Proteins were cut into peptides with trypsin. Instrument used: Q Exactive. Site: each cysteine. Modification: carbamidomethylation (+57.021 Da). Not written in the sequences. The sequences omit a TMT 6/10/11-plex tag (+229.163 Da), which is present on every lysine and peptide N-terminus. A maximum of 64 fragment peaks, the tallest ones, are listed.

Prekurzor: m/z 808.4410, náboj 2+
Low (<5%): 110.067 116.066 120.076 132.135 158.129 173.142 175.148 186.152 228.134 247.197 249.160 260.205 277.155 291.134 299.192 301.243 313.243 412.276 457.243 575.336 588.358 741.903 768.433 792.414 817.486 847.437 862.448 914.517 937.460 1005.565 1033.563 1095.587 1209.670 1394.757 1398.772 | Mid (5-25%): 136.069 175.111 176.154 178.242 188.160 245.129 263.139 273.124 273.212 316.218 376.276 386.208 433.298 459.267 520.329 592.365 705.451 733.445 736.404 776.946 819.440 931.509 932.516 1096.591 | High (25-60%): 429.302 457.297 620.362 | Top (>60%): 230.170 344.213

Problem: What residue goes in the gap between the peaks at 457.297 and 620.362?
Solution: A difference of 163.065 is observed; it matches tyrosine (Y), residue mass 163.063.

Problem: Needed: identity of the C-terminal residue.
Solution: Lysine, i.e. K.

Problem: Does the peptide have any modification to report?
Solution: Yes, the following: oxidation on M5.

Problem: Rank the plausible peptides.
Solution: NIYLM[Oxidation]DTSGK
Confidence: firm, 99%

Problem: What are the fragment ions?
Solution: 230.17 is whole tag; 249.16 is IY-CO internal; 277.16 is IY internal; 316.22 is a1; 344.21 is b1; 376.28 is y1; 429.30 is a2; 433.30 is y2; 457.30 is b2; 520.33 is y3; 592.37 is a3; 620.36 is b3; 705.45 is a4; 733.45 is b4; 736.40 is y5; 819.44 is y6-CH4SO; 931.51 is b6-CH4SO; 1095.59 is y8-CH4SO

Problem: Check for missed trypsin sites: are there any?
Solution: None were missed.

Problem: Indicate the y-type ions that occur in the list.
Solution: y1, y2, y3 and y5.

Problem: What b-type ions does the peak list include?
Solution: b1, b2, b3 and b4.